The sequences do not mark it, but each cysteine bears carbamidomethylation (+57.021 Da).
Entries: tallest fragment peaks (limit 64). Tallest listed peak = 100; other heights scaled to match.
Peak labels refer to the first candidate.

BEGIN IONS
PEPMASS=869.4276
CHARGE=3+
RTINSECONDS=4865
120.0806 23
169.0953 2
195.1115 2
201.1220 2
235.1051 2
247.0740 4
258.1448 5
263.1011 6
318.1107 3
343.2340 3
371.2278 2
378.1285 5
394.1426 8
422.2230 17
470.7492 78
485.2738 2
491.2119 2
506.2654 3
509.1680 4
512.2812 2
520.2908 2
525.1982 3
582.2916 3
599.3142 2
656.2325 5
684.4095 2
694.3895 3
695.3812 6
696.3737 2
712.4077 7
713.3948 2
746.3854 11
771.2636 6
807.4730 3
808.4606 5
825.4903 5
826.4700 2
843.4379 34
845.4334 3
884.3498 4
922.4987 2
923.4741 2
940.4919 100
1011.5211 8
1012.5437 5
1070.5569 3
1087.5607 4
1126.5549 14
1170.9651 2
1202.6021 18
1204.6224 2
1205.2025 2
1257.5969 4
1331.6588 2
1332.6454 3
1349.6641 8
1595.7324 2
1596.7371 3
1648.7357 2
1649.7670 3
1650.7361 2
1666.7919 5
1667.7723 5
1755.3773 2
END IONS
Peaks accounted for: 520.2908 = y4, 746.3854 = y6 +PE, 843.4379 = y7 +P, 422.2230 = y7++, 470.7492 = y8++ +P, 1011.5211 = y9 +A, 506.2654 = y9++, 1126.5549 = y10 +D, 1257.5969 = y11 +M, 201.1220 = b2 +SL, 258.1448 = b3 +G, 371.2278 = b4 +I, 485.2738 = b5 +N, 599.3142 = b6 +N, 712.4077 = b7 +L, 825.4903 = b8 +L, 940.4919 = b9 +D, 1087.5607 = b10 +F, 1202.6021 = b11 +D, 1349.6641 = b12 +F, 1595.7324 = b14 +MD, 1666.7919 = b15 +A, 582.2916 = b6-NH3, 694.3895 = b7-H2O, 695.3812 = b7-NH3, 807.4730 = b8-H2O, 808.4606 = b8-NH3, 922.4987 = b9-H2O, 923.4741 = b9-NH3, 1070.5569 = b10-NH3, 1331.6588 = b12-H2O, 1332.6454 = b12-NH3, 1649.7670 = b15-NH3, 343.2340 = a4, 169.0953 = internal AP, 195.1115 = internal PP, 235.1051 = internal DF-CO, 247.0740 = internal MD, 263.1011 = internal DF, 318.1107 = internal MDA, 378.1285 = internal DFD, 394.1426 = internal DFM, 491.2119 = internal LDFD, 509.1680 = internal DFMD, 525.1982 = internal DFDF, 120.0806 = immonium F, 1596.7371 = b14 13C
Peptide call: SLGINNLLDFDFMDAPPPETLMR
Reliability: 0.99
Other candidates: none
PTMs: none | Chemical formula: C116H180N28O36S2 | Mass error: +2.0 ppm | Explained intensity: 90% | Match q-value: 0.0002 | Precursor neutral mass: 2605.261 Da | Stretches of unproven order: S1-L2, P18-E19, T20-R23

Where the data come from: Sample origin: Schizosaccharomyces pombe. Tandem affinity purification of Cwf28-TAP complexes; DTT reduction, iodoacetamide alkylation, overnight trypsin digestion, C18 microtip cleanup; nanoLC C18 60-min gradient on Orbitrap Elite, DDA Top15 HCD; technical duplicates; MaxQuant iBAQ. Sample conditions: strain: h- cwf28-TAP::KanMX4; genotype: Cwf28 C-terminally TAP-tagged; material: tandem affinity purification eluate from cells; treatment: bait: Cwf28-TAP; medium: YE + 5S, 32 °C; extract: tandem affinity purification, tryptic digest. The proteins underwent trypsin digestion. The spectra come from LTQ Orbitrap Elite, and fragmentation was by HCD.